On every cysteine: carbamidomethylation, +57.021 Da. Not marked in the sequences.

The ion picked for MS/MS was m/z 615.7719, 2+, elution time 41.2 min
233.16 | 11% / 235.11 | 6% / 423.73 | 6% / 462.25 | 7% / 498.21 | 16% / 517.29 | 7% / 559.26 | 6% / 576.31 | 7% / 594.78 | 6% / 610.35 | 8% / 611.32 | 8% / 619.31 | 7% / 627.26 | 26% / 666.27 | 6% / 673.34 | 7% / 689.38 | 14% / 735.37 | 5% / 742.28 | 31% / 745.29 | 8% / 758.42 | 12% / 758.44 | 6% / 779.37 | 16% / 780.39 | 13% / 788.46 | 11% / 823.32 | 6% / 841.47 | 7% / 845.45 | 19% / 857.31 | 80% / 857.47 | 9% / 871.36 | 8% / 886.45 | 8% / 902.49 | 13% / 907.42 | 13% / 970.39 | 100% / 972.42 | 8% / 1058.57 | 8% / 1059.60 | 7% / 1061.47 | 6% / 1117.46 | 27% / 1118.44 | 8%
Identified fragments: 498.21 is y3 | 627.26 is y4 | 742.28 is y5 | 857.31 is y6 | 970.39 is y7 | 1117.46 is y8
First choice: IFLDDECYR (secure, 99%)
Chemical formula: C54H79N13O18S; Precursor mass error: -7.7 ppm; Cleavages seen: 6 of 8; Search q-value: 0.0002; Protein: WD repeat- and FYVE domain-containing protein 4 (WDFY4, Q6ZS81)

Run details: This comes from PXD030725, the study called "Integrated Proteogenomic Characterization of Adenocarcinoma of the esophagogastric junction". The sample was obtained from Homo sapiens. Sample conditions: material: esophagogastric junction tissue. Protein digestion was performed with trypsin. These spectra were measured on autoflex.